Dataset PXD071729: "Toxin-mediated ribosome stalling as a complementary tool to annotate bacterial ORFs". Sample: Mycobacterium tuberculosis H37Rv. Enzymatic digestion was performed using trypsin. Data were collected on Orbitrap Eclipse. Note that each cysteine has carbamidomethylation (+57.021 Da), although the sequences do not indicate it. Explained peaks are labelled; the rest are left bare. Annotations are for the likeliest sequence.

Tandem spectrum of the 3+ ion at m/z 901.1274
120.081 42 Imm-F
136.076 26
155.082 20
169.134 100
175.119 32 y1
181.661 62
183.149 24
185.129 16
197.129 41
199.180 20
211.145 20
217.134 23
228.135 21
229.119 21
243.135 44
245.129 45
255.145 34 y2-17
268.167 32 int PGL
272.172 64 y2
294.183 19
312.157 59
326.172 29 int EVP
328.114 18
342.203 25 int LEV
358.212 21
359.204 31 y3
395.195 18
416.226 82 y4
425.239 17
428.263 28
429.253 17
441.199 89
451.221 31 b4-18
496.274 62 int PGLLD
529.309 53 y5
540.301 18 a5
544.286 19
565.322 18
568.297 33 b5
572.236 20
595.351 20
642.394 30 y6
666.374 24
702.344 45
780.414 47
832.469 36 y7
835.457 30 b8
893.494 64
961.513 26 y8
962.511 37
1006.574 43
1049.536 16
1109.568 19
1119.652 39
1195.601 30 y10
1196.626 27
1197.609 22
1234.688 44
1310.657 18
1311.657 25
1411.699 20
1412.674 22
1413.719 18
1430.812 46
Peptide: EPLEVPGLLDVQTDSFEW(kyn)LIGSPR
Match confidence: 0.90
Calculated monoisotopic mass: 2700.3647 Da | Error: -1.6 ppm | Bond coverage: 11 of 23 | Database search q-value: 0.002 | Source protein: DNA-directed RNA polymerase subunit beta (rpoB, P9WGY9) | Observed mass: 2700.360 Da | Order not shown by the fragments: E1-V5, P6-L8, L9-D14, S15-F16